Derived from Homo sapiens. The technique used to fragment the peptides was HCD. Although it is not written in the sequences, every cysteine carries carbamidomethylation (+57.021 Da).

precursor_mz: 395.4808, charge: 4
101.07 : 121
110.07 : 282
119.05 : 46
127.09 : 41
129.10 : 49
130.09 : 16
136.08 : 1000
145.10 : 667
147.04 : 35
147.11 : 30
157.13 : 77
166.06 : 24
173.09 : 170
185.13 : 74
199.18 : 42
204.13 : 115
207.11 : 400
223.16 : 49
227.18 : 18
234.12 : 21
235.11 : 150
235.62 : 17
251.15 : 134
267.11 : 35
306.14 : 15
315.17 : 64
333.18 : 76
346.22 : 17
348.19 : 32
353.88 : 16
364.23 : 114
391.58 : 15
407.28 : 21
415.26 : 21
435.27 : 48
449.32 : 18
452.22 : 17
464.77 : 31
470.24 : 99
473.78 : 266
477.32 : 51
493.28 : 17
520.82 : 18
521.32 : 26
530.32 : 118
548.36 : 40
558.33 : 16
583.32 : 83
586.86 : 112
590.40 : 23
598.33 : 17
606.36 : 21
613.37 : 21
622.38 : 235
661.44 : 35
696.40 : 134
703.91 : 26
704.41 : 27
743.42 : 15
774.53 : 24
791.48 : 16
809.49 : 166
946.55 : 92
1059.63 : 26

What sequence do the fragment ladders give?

Precursor (4+) at m/z 395.4808: neutral mass 1577.894 Da.

y ions read from the C-terminal end; the starting point is water plus a proton (19.018):
y1 147.11: +128.09 = K
y2 204.13: +57.02 = G
y3 333.18: +129.05 = E
y4 470.24: +137.06 = H
y5 583.32: +113.08 = L/I
y6 696.40: +113.08 = L/I
y7 809.49: +113.09 = L/I
y8 946.55: +137.06 = H
y9 1059.63: +113.08 = L/I
MH+ - last y ion: 519.27 = unidentified residues

Together the steps give [519.27 Da]LHLLLHEGK, with each open stretch written as its mass. Each L may be isoleucine.

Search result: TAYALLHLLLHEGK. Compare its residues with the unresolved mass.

519.27 Da is TAYAL, whose residues add up to 519.269.
The peptide's calculated mass is 1577.893 Da.

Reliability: very high, 99%
Peaks accounted for:
110.07	imm H
129.10	y1-H2O+
130.09	y1-NH3+
136.08	imm Y
145.10	a2+
147.11	y1+
157.13	int(AL-CO)
173.09	b2+
185.13	int(AL)
199.18	int(LL-CO)
204.13	y2+
207.11	int(AY-CO)
223.16	int(LH-CO)
227.18	int(LL)
235.11	int(AY)
235.62	y4++
251.15	int(LH)
267.11	int(HE)
306.14	int(AYA)
315.17	y3-H2O+
333.18	y3+
348.19	int(YAL)
353.88	y9+++
364.23	int(LLH)
391.58	y10+++
415.26	y11+++
435.27	int(ALLH)
452.22	y4-H2O+
464.77	y8-H2O++
470.24	y4+
473.78	y8++
477.32	int(LLHL)
493.28	int(LLHE)
521.32	y9-H2O++
530.32	y9++
583.32	y5+
586.86	y10++
613.37	y11-H2O++
622.38	y11++
696.40	y6+
703.91	y12++
704.41	y12++ isotope
791.48	y7-H2O+
809.49	y7+
946.55	y8+
1059.63	y9+